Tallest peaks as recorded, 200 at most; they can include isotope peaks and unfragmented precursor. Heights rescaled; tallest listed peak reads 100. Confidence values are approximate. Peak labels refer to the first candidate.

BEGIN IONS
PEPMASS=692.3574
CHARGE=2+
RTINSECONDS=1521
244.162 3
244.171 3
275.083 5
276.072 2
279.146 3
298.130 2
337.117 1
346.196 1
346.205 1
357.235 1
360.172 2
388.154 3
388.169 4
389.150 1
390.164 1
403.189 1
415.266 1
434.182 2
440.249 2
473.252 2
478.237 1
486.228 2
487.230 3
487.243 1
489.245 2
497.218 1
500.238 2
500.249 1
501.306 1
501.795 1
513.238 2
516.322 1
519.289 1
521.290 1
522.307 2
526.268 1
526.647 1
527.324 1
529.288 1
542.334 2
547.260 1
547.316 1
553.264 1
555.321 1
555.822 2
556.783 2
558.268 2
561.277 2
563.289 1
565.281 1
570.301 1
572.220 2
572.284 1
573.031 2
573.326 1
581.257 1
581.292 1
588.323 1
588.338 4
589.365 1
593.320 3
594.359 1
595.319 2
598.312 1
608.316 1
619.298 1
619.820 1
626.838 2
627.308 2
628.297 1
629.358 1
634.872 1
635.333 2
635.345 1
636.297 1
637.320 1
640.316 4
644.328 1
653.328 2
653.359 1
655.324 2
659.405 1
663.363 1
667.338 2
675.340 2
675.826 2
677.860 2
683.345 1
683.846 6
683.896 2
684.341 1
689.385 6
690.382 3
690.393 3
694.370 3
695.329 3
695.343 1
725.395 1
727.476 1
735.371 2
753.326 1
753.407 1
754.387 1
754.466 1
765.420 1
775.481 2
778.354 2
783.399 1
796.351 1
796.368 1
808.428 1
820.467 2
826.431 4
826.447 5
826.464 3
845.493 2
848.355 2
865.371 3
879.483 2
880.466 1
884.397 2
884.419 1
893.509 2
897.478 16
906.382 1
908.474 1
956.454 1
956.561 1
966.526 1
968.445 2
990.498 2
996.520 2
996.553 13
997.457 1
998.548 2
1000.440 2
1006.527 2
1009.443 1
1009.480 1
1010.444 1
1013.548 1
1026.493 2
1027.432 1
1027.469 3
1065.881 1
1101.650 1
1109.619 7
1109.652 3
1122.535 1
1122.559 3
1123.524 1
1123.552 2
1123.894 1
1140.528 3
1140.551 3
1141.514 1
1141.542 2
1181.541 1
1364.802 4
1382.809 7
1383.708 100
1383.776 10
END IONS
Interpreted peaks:
y2+ +PK 244.16
y5+ +GSL 501.31
y6+ +S 588.34
y7+ +T 689.39
y8+ +H 826.45
y9+ +A 897.48
y10+ +V 996.55
y11+ +L 1109.62
y11++ 555.32
y12++ +C[Carbamidomethyl] 635.33
b2+ +NC[Carbamidomethyl] 275.08
b3+ +L 388.17
b4+ +V 487.23
b5+ +A 558.27
b6+ +H 695.33
b7+ +T 796.37
b10+ +SGS 1027.47
b11+ +L 1140.55
b12++ +P 619.30
y8-H2O+ 808.43
y9-H2O+ 879.48
y9-NH3+ 880.47
b7-H2O+ 778.35
b10-H2O+ 1009.44
b11-H2O+ 1122.54
b11-NH3+ 1123.52
a3+ 360.17
a6+ 667.34
precursor-H2O++ 683.35
precursor-NH3++ 683.85
precursor+ 1383.71
y7+ M+1 690.38
y7+ M+1 690.39
b10-H2O+ M+1 1010.44
Peptide matches: {"NC[Carbamidomethyl]LVAHTSGSLPK": "99%"}
Modifications: carbamidomethylation on C2 | Chemical formula: C58H98N18O19S | Monoisotopic mass: 1382.6976 Da | Explained intensity: 49% | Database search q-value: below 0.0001 | Residues whose order the peaks leave open: G9-S10

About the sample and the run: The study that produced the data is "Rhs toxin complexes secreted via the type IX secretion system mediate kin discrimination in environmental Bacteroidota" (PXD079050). The sample is from Chryseobacterium nematophagum. Sample details: material: culture supernatant (secreted proteins); genotype: wild type; time: overnight culture; extract: TCA precipitation. Digested with trypsin. The peptides were measured on timsTOF HT.